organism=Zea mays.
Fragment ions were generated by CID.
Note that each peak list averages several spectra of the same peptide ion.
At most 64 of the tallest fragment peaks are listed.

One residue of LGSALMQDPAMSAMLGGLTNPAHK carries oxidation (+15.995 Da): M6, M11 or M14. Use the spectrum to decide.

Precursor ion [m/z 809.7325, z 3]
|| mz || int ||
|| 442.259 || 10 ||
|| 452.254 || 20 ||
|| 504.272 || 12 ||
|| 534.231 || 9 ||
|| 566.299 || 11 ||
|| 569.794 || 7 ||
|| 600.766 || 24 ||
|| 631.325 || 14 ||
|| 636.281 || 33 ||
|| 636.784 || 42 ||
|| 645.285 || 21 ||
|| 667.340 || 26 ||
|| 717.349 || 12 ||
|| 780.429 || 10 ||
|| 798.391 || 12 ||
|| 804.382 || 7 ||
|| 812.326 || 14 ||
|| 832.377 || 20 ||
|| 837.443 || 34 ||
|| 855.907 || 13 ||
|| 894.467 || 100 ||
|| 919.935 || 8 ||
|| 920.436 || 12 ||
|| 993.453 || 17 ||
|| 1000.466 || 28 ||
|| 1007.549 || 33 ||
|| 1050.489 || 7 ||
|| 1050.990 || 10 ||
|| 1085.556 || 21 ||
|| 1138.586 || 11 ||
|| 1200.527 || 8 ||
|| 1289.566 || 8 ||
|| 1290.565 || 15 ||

ion(s): b8 at 832.377, y17^2 at 855.907 and b10 at 1000.466 | fits: M6 | does not fit: M11. The ions b8 at 832.377, y17^2 at 855.907 and b10 at 1000.466 fit M6 and not M14. The site of modification is M6; the peptide is LGSALM(ox)QDPAMSAMLGGLTNPAHK.

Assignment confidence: firm, 99%
Peaks accounted for: 442.259 (b5) | 452.254 (y4) | 504.272 (y10^2) | 566.299 (y5) | 569.794 (y11^2) | 667.340 (y6) | 717.349 (b7) | 780.429 (y7) | 798.391 (y16^2) | 804.382 (a8) | 832.377 (b8) | 837.443 (y8) | 855.907 (y17^2) | 894.467 (y9) | 919.935 (y18^2) | 920.436 (y18^2+i) | 993.453 (y19^2) | 1000.466 (b10) | 1007.549 (y10) | 1138.586 (y11) | 1200.527 (b12-H2O) | 1289.566 (b13)